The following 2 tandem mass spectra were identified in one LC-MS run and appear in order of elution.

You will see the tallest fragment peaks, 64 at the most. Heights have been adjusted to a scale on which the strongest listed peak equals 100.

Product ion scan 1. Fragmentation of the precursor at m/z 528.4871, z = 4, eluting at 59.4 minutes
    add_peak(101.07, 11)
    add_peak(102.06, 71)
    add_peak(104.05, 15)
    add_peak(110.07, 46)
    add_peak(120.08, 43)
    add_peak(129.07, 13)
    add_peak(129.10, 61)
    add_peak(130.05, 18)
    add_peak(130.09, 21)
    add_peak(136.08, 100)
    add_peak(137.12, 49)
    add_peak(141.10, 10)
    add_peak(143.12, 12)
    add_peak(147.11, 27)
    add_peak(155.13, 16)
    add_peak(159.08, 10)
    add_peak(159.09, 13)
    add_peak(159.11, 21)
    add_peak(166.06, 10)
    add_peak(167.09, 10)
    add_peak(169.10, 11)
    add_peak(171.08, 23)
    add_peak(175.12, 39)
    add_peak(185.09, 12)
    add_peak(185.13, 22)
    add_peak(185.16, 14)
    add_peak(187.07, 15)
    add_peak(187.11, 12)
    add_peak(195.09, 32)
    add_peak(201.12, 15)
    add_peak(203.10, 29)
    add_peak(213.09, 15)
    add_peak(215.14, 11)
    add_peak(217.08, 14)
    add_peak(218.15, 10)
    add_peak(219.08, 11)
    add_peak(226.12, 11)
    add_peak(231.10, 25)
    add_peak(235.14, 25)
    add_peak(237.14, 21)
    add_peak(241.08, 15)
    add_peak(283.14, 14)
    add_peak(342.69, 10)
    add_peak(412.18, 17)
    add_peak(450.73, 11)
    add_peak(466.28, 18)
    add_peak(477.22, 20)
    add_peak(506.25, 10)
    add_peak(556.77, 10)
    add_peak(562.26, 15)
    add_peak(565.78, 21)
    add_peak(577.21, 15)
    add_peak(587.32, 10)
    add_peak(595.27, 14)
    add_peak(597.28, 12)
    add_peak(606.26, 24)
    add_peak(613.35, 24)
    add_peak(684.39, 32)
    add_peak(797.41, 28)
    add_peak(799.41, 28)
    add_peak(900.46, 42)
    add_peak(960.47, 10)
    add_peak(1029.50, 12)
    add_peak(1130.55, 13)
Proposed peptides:
* GHPAGGEEN(deam)MTETDAFYKR - very likely, 85%
* GHPAGGEENMTETDAFYKR isolated at M+1 - long shot, 10%
Deamidation and a 13C precursor both add about 1 Da.
Formula: C89H131N25O33S
Species: Homo sapiens
Interpreted peaks (best match): internal AG-CO 101.07; Imm-E 102.06; Imm-M 104.05; Imm-H 110.07; Imm-F 120.08; internal AG 129.07; Imm-Y 136.08; internal PA-CO 141.10; internal GE-CO 159.08; a2+ 167.09; internal PA 169.10; y1+ 175.12; internal GE 187.07; b2+ 195.09; internal TE-CO 203.10; internal TE-H2O 213.09; internal TD 217.08; internal PAG 226.12; internal TE 231.10; internal PAGG 283.14; y5++ 342.69; internal PAGGE 412.18; y7++ 450.73; y3+ 466.28; b6+ 477.22; y8-H2O++ 506.25; y9-H2O++ 556.77; y9++ 565.78; b7+ 606.26; y4+ 613.35; y5+ 684.39; y6+ 799.41; y7+ 900.46; y8+ 1029.50; y9+ 1130.55

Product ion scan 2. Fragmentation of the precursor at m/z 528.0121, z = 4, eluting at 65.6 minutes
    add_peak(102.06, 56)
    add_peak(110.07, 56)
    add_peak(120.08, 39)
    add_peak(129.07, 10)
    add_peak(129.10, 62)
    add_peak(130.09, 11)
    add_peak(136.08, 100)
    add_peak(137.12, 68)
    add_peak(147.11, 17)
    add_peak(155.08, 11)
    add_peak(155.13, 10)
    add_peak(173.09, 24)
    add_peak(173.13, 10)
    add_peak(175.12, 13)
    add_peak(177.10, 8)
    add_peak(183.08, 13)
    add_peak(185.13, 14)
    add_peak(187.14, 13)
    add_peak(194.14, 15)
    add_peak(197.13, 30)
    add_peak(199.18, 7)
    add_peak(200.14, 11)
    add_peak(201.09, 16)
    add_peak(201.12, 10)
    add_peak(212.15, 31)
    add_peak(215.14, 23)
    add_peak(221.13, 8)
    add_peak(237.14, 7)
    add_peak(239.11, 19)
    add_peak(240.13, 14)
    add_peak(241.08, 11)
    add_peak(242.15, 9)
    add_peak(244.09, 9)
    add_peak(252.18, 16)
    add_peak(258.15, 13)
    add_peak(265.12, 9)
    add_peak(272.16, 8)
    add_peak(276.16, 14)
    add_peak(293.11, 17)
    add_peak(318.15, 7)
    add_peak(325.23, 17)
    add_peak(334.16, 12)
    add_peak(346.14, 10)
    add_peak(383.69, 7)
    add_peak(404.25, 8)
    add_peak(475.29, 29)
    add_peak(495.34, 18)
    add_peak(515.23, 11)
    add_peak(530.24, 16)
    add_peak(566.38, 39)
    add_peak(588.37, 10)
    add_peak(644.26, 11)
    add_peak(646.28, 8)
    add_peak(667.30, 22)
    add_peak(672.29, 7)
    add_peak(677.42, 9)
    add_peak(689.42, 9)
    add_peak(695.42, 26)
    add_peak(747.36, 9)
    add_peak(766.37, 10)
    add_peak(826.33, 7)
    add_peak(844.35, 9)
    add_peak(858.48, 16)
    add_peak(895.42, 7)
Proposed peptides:
* HTFEEAEKGFDETLAKEK - near certain, 99%
Formula: C93H141N23O33
Species: Homo sapiens
Interpreted peaks: Imm-E 102.06; Imm-H 110.07; Imm-F 120.08; y1-H2O+ 129.10; y1-NH3+ 130.09; y1+ 147.11; b2+ 239.11; y2-H2O+ 258.15; y2+ 276.16; y3+ 404.25; y4+ 475.29; b4+ 515.23; y5+ 588.37; b5+ 644.26; b11++ 646.28; y6+ 689.42; b7-H2O+ 826.33; b7+ 844.35

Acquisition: This sample is of Homo sapiens origin. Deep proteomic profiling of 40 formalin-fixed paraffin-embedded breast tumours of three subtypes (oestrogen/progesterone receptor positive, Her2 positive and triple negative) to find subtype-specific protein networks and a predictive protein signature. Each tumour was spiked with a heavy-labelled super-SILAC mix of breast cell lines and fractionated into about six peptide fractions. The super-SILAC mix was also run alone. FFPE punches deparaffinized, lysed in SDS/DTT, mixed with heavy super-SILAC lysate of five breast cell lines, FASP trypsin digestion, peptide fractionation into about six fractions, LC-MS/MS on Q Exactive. Conditions of this sample: material: breast tumour tissue (FFPE) spiked with super-SILAC mix. Digest: trypsin. Fragmentation was carried out by HCD.